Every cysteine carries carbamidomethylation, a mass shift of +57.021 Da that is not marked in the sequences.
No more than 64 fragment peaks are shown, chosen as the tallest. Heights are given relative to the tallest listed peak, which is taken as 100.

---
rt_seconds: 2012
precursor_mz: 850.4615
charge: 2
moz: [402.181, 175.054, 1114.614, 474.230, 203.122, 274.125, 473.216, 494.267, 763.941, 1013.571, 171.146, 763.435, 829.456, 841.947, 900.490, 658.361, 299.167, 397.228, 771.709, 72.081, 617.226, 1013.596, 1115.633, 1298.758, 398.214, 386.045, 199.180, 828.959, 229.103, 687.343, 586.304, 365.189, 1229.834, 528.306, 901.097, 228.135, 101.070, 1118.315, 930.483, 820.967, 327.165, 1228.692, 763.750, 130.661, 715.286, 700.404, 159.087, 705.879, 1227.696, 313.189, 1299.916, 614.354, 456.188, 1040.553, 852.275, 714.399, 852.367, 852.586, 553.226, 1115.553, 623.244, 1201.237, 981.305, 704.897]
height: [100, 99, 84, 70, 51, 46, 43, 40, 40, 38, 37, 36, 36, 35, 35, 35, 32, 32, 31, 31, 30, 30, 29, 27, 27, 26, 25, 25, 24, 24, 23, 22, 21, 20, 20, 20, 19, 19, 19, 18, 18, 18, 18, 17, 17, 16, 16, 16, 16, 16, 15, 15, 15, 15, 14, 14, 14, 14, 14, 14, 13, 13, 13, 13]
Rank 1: (carb)-MVQAITLEIFLNHK
How sure: highly likely
Competing matches: none
PTMs: carbamylation on the N-terminus | Chemical formula: C77H126N20O21S | Calculated monoisotopic mass: 1698.9127 Da | Precursor mass error: -2.5 ppm | Cleavages seen: 9 of 13 | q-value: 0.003
Assignments:
* 402.18 = b3
* 175.05 = b1
* 1114.61 = y9
* 274.13 = b2
* 473.22 = b4
* 494.27 = y4-NH3
* 763.94 = y13 2+ M+1
* 1013.57 = y8
* 763.44 = y13 2+
* 841.95 = precursor-NH3 2+
* 900.49 = y7
* 658.36 = y5
* 299.17 = internal VQA
* 72.08 = immonium V
* 1298.76 = y11
* 398.21 = y3
* 687.34 = b6
* 586.30 = b5
* 365.19 = internal LNH
* 228.14 = internal VQ
* 101.07 = immonium Q
* 1228.69 = y10 M+1
* 1227.70 = y10
* 614.35 = y10 2+
* 456.19 = b4-NH3
* 704.90 = y12-H2O 2+

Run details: The proteins had been digested by trypsin. Fragmented using CID.